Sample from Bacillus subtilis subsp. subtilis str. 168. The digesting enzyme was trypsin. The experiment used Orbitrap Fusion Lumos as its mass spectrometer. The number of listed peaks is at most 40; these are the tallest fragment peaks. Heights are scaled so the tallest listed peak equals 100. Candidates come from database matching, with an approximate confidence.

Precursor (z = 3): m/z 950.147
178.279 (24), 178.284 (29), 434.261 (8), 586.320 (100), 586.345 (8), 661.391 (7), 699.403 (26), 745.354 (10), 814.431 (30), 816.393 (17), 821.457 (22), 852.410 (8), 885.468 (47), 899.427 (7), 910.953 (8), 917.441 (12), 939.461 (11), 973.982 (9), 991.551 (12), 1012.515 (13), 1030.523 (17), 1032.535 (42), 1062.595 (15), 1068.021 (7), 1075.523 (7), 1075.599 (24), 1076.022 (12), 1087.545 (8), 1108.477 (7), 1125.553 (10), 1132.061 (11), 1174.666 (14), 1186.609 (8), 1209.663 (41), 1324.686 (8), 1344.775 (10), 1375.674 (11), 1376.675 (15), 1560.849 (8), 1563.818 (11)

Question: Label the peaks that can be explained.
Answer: y5 at 586.320; y6 at 699.403; y7 at 814.431; y8 at 885.468; y9 at 1032.535; y12 at 1375.674; b6 at 745.354; b7 at 816.393; b8 at 917.441; b9 at 1030.523; b10 at 1087.545; b11 at 1186.609; b16 2+ at 852.410; b20 2+ at 1075.523; b21 2+ at 1132.061; b8-H2O at 899.427; b9-H2O at 1012.515; b18-NH3 2+ at 973.982; b20 2+ iso1 at 1076.022; y12 iso1 at 1376.675

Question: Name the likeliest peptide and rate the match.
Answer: DKQEMLATIGVSSIDDLFADIPENVK 99%

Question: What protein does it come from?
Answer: Probable glycine dehydrogenase (decarboxylating) subunit 1 (gcvPA, P54376), residues 12 to 37.

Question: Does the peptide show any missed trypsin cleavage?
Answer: Missed cleavages: 1; C-terminal to K2.

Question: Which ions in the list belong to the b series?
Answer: b6, b7, b8, b9, b10, b11, b16, b20 and b21.

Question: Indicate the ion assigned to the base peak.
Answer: The ion y5 gives the peak at m/z 586.320; it corresponds to the last 5 residues (PENVK), charge 1+.